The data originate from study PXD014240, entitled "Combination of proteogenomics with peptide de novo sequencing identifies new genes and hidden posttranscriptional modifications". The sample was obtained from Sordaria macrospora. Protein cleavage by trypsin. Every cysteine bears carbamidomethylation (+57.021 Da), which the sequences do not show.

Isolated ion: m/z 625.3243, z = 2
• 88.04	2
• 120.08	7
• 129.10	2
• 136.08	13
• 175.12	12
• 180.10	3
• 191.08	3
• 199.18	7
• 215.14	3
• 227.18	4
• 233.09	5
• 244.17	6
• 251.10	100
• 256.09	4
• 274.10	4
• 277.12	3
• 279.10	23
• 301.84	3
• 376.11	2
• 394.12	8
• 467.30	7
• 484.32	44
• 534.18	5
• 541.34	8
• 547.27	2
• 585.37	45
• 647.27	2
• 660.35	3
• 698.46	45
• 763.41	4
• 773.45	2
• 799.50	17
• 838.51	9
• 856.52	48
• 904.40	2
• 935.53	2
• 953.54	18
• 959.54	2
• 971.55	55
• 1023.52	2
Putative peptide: DYDGTLTPIVR (prob. 99%)
Mods: none
Monoisotopic mass: 1248.6350 Da
Precursor mass error: -0.8 ppm
Share of listed intensity explained: 87%
Specificity: one end was not made by the enzyme
Marked peaks:
a2: 251.10
y9: 971.55
y8: 856.52
y6: 698.46
y5: 585.37
y4: 484.32
b2: 279.10
y9-H2O: 953.54
y7: 799.50
immonium Y: 136.08
y1: 175.12
y8-H2O: 838.51
b3: 394.12
y4-NH3: 467.30
b5-H2O: 534.18
internal DGT: 274.10
internal DGT-H2O: 256.09
internal TL: 215.14
b3-H2O: 376.11
a1: 88.04
b6-H2O: 647.27